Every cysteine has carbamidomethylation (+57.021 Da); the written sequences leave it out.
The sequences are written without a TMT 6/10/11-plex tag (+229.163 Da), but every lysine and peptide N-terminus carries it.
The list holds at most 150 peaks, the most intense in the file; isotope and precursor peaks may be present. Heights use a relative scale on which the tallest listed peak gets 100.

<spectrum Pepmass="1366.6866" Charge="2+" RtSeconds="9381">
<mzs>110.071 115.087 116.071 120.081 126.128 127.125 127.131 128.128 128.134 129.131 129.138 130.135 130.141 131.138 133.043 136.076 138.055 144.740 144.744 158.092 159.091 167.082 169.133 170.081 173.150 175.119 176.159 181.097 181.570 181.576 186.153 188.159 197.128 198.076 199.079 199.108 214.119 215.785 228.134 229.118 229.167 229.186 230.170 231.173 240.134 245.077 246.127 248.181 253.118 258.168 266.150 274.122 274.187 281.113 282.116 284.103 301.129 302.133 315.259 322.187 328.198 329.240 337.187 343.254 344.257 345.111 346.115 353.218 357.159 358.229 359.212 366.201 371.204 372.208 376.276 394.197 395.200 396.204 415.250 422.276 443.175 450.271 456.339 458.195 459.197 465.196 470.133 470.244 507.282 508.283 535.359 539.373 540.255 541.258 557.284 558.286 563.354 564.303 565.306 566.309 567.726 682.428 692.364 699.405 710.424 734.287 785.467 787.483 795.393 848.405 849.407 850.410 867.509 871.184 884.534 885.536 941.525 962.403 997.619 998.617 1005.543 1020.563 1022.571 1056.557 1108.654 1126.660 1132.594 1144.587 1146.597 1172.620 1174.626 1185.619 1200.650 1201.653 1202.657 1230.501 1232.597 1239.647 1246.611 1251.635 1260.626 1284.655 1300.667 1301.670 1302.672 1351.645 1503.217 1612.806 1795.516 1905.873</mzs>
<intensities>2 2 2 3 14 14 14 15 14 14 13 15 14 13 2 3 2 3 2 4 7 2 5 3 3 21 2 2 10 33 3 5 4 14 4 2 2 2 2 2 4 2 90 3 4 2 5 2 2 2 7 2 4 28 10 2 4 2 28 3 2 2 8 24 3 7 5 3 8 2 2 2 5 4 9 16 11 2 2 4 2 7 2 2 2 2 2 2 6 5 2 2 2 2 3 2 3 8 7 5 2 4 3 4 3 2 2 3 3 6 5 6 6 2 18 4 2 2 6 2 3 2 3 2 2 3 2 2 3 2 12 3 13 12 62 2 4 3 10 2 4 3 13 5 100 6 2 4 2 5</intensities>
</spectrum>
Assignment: IPVCIEDECNM(ox)ELPPAALLFR
Confidence: 99%
Mods: oxidation on M11; Elemental formula: C117[13C]4H195N28[15N]O36S3; Theoretical neutral mass: 2731.3586 Da; Explained intensity: 36%; Protein: Constitutive coactivator of PPAR-gamma-like protein 2 (Fam120c, Q8C3F2); Location: 630-650; Taxon: Mus musculus; Neutral mass: 2731.359 Da; Order taken from the database: P2-V3, I5-E6, E8-M11, P15-L19
Fragment matches: 175.119 (y1), 322.187 (y2), 787.483 (y7), 884.534 (y8), 997.619 (y9), 1126.660 (y10), 343.254 (b1), 539.373 (b3), 699.405 (b4), 941.525 (b6), 1056.557 (b7), 158.092 (y1-NH3), 867.509 (y8-NH3), 1108.654 (y10-H2O), 1612.806 (y14-CH4SO), 315.259 (a1), 120.081 (immonium F), 133.043 (immonium C(cam)), 230.170 (cleaved tag), 126.128 (tag reporter), 127.125 (tag reporter), 127.131 (tag reporter), 128.128 (tag reporter), 128.134 (tag reporter), 129.131 (tag reporter), 129.138 (tag reporter), 130.135 (tag reporter), 130.141 (tag reporter), 131.138 (tag reporter), 231.173 (cleaved tag isotope), 344.257 (b1 isotope), 885.536 (y8 isotope), 998.617 (y9 isotope)

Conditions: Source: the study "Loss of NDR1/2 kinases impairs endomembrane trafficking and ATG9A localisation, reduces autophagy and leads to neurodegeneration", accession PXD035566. The material is from Mus musculus. Hippocampus lysis, trypsin digestion, TMT 10-plex labelling, pooling, C18 cleanup, sequential TiO2/Fe-NTA phosphoenrichment (flow-through for total proteome), high-pH reversed-phase fractionation; DDA on Orbitrap Eclipse with HCD MS2 or SPS MS3. Recorded for this sample: strain: C57BL/6J background; material: hippocampus; time: postnatal day 20; extract: total proteome (phospho-enrichment flow-through), high-pH reversed-phase fraction; tmt mix: 5 control and 5 Ndr1/2 double knockout hippocampi; fraction: high-pH fraction 4. Peptides were generated by digestion with trypsin. How were the spectra acquired? On Orbitrap Eclipse, using HCD.